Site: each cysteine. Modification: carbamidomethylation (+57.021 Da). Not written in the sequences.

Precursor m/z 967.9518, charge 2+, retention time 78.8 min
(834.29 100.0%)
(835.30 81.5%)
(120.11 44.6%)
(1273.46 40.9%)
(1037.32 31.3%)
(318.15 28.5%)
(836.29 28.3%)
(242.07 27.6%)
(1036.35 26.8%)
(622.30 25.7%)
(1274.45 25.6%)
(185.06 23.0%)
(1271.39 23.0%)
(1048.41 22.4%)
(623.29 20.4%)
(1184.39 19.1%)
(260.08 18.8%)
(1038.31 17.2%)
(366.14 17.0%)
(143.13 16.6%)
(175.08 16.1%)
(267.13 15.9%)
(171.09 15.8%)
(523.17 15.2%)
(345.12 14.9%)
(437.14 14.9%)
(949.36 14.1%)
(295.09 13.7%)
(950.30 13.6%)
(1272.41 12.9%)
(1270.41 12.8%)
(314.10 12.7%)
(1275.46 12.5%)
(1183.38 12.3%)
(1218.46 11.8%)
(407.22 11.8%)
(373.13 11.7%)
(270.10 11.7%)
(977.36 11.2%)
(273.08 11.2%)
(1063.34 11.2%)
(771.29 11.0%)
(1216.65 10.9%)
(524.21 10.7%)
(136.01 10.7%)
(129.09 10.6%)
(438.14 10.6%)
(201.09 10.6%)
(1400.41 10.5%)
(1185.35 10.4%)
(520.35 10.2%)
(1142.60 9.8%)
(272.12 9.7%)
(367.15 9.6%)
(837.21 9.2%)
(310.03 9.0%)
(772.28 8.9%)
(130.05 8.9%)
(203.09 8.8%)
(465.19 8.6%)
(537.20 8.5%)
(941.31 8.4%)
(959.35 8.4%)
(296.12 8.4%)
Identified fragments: 175.08: y1 +R, 523.17: y4 +YNA, 622.30: y5 +V, 834.29: y7 +PD, 949.36: y8 +D, 1036.35: y9 +S, 1183.38: y10 +F, 1270.41: y11 +S, 171.09: b2 +AV, 318.15: b3 +F, 465.19: b4 +F, 143.13: a2, 437.14: a4, 120.11: imm(F), 136.01: imm(Y)
Peptide: AVFFAESFSDPDVYNAR
P(correct): 0.99
Elemental formula: C89H123N21O28; Theoretical neutral mass: 1933.8846 Da; Bonds covered: 11 of 16; Observed mass: 1933.889 Da; Order not fixed by the main ion series: A1-V2, A5-E6, P11-D12, Y14-A16

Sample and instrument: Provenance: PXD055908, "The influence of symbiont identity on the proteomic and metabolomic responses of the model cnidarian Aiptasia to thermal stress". Species of origin: Exaiptasia diaphana. The sample: material: host tissue fraction (symbionts removed). Digestion enzyme: trypsin. The peptide ions were fragmented by HCD; the mass spectrometer was Orbitrap Fusion Lumos. Low-resolution MS/MS; allow 0.5 m/z on fragment masses.